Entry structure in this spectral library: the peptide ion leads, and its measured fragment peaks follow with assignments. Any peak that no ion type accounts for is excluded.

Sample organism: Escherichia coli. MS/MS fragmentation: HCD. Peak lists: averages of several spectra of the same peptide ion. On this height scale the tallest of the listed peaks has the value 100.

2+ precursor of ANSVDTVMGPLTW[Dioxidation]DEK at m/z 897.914
255.110 | 100 = b3-18
186.088 | 83 = b2
977.459 | 72 = y8
273.120 | 65 = b3
147.113 | 62 = y1
710.298 | 61 = y5
129.102 | 57 = y1-18
1108.499 | 51 = y9
102.055 | 50 = E immonium
609.250 | 38 = y4
130.087 | 35 = y1-17
258.145 | 27 = y2-18
592.229 | 24 = y4-17
645.292 | 24 = int PLTW[Dioxidation]D
158.093 | 23 = a2
169.061 | 23 = b2-17
435.152 | 23 = int TW[Dioxidation]D
391.185 | 22 = y3
Confidence in the match: firm